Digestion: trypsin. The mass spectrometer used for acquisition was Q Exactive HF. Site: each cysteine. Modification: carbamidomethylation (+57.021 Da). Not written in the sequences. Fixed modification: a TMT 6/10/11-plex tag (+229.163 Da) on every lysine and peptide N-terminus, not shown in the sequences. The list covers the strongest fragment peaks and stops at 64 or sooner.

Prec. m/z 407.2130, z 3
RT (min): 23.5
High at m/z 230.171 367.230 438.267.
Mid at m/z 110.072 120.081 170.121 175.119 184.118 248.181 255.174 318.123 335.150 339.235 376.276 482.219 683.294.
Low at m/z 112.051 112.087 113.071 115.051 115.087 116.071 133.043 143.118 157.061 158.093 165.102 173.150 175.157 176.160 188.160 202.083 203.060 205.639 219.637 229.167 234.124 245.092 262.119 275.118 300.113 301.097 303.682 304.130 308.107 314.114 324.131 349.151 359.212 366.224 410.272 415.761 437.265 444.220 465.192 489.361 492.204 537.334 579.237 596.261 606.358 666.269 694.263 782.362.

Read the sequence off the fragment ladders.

The 3+ precursor ion, m/z 407.2130, has neutral mass 1218.617 Da.

y ladder (C-terminus first), start = water + proton (19.018):
y1 175.119: +156.101 = R
y2 335.150: +160.031 = C(+57.02)
y3 482.219: +147.069 = F
y4 596.261: +114.042 = N
y5 683.294: +87.033 = S
y6 782.362: +99.068 = V
Going from the last y ion to the whole peptide (MH+): 437.26 = possibly A + H, after taking off the terminal +229.16 (order not shown)

In the b series, reading runs from the N-terminus and begins at a proton (1.007):
b1 367.230: +366.223 = H with the terminal +229.16
b2 438.267: +71.037 = A
b3 537.334: +99.067 = V

HAVSNFCR is the matched peptide, and its calculated mass is 1218.613 Da.

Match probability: 99%
Explained peaks:
b1 367.230
cleaved tag 230.171
b2 438.267
y1 175.119
b1^2 184.118
y5 683.294
a1 339.235
imm. H 110.072
imm. F 120.081
y2-NH3 318.123
y3 482.219
y2 335.150
SN internal 202.083
a2 410.272
y4 596.261
y1-NH3 158.093
imm. C(cam) 133.043
imm. R-NH3 112.087
b2^2 219.637
SNF internal 349.151
y4-NH3 579.237
y3-NH3 465.192
y5-NH3 666.269
FC internal 308.107
b3 537.334
NF-CO internal 234.124
NF internal 262.119
b4-H2O^2 303.682
b4-H2O 606.358
y6 782.362